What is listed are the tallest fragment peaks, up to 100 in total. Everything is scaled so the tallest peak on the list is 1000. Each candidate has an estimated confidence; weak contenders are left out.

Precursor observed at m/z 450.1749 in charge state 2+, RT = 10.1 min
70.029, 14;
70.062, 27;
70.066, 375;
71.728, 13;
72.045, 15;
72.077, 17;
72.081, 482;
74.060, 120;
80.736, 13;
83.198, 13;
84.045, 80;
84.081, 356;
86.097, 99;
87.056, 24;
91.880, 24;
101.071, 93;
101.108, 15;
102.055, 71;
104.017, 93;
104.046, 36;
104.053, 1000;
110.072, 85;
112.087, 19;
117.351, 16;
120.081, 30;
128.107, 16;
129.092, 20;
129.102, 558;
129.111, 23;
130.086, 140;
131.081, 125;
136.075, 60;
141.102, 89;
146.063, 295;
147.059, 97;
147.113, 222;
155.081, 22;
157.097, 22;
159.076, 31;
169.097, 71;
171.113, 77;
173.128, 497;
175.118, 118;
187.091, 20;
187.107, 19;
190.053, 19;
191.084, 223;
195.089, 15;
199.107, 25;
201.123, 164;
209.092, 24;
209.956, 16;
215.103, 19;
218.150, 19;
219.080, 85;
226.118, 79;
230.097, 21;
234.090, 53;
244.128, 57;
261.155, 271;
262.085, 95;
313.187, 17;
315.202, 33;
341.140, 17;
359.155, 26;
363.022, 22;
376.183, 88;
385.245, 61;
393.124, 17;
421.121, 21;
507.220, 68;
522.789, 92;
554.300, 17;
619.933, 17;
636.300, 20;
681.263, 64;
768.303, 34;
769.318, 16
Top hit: MSC(+71.04)MDNK (very likely)
PTMs: propionamide on C3
Calculated monoisotopic mass: 898.3347 Da
Intensity explained: 44%
Cleavages seen: 6 of 6
Protein: Filamin-A (FLNA, P21333)
Protein's organism: Homo sapiens
Fragment ions:
84.081  Imm-K-NH3
87.056  Imm-N
101.108  Imm-K
104.053  Imm-M
129.102  y1-H2O
130.086  y1-NH3
147.113  y1
191.084  a2
219.080  b2
244.128  y2-NH3
261.155  y2
341.140  y5++
359.155  y3-NH3
376.183  y3
393.124  b3
421.121  internal-C(+71.04)MD
507.220  y4
681.263  y5
768.303  y6

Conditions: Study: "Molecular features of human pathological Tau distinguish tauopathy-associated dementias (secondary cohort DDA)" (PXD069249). The origin of the sample is Homo sapiens. Recorded for this sample: material: brain tissue, Brodmann area 39; extract: sarkosyl-insoluble fraction; clinical group: progressive supranuclear palsy. Protein digestion was performed with trypsin. Note that the data were acquired on Q Exactive HF with HCD fragmentation.